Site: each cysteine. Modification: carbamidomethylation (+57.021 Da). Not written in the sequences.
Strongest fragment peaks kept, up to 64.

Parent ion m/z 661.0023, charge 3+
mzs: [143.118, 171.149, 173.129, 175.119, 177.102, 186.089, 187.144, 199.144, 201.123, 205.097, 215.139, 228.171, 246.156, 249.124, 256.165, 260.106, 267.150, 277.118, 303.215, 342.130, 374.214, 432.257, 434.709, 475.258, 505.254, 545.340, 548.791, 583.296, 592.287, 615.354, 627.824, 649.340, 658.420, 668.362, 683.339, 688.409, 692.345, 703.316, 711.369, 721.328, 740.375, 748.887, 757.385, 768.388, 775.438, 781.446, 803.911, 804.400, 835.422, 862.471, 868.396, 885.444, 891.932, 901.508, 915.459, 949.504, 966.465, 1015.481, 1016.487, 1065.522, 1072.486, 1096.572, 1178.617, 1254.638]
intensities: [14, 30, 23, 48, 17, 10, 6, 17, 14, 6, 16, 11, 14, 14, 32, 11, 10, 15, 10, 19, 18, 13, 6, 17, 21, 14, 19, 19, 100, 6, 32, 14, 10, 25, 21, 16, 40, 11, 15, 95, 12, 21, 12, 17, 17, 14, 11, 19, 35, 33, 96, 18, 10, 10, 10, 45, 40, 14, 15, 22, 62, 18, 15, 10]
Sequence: VVKPEDIQGFFESMQAR
Conf.: 0.99
PTMs: none | Theoretical neutral mass: 1979.9775 Da | Precursor mass error: +3.8 ppm | Share of listed intensity explained: 55% | Protein: Putative E3 ubiquitin-protein ligase UBR7 (NEMVEDRAFT_v1g114533, A7SDR6) | Residues: 384-400 | Neutral mass: 1979.985 Da | Order taken from the database: K3-D6, G9-F10
Peak assignments:
y1	175.119
y2	246.156
y3	374.214
y4	505.254
y5	592.287
y6	721.328
y7	868.396
y9	1072.486
y15^2	891.932
b2	199.144
b6	668.362
b7	781.446
b14^2	804.400
y6-H2O	703.316
b9-NH3	949.504
b9-NH3^2	475.258
b10-NH3	1096.572
b10-NH3^2	548.791
a2	171.149
GF-CO internal	177.102
QG internal	186.089
GF internal	205.097
VK internal	228.171
FE-CO internal	249.124
MQ internal	260.106
FE internal	277.118
PED internal	342.130

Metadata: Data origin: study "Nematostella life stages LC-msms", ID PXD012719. Sample origin: Nematostella vectensis. Protein cleavage by trypsin. The instrument was Q Exactive, and the fragmentation method was HCD.